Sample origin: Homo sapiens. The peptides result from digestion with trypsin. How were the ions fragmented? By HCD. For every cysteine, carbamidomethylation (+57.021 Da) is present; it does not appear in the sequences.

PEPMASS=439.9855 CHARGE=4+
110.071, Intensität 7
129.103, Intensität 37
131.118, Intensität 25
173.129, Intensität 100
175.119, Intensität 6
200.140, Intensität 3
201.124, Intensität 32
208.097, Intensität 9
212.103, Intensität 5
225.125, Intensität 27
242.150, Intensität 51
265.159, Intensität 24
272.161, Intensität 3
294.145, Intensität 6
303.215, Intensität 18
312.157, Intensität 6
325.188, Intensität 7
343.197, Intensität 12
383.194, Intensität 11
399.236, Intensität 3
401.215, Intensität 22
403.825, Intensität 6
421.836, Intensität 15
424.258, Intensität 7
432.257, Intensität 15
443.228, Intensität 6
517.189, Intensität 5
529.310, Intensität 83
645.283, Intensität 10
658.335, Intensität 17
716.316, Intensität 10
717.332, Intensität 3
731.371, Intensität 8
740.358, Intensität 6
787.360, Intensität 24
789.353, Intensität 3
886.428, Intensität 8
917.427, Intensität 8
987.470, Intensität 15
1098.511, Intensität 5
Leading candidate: IQTVAAKQGESDPERK (99%)
Molecular formula: C73H125N23O27
Precursor mass error: +0.8 ppm
Protein's organism: Homo sapiens
Precursor neutral mass: 1755.913 Da
Ions assigned:
110.071, Intensität 7 = ?
129.103, Intensität 37 = y_1-H2O
131.118, Intensität 25 = ?
173.129, Intensität 100 = internal TV-CO
175.119, Intensität 6 = ?
200.140, Intensität 3 = internal AK
201.124, Intensität 32 = internal TV
208.097, Intensität 9 = ?
212.103, Intensität 5 = ?
225.125, Intensität 27 = b_2-NH3
242.150, Intensität 51 = b_2
265.159, Intensität 24 = y_4++
272.161, Intensität 3 = internal TVA
294.145, Intensität 6 = ?
303.215, Intensität 18 = y_2
312.157, Intensität 6 = ?
325.188, Intensität 7 = b_3-H2O
343.197, Intensität 12 = b_3
383.194, Intensität 11 = ?
399.236, Intensität 3 = internal AAKQ
401.215, Intensität 22 = ?
403.825, Intensität 6 = ?
421.836, Intensität 15 = ?
424.258, Intensität 7 = b_4-H2O
432.257, Intensität 15 = y_3
443.228, Intensität 6 = internal KQGE
517.189, Intensität 5 = ?
529.310, Intensität 83 = y_4
645.283, Intensität 10 = ?
658.335, Intensität 17 = y_12++
716.316, Intensität 10 = ?
717.332, Intensität 3 = ?
731.371, Intensität 8 = y_6
740.358, Intensität 6 = ?
787.360, Intensität 24 = ?
789.353, Intensität 3 = ?
886.428, Intensität 8 = ?
917.427, Intensität 8 = y_8
987.470, Intensität 15 = ?
1098.511, Intensität 5 = ?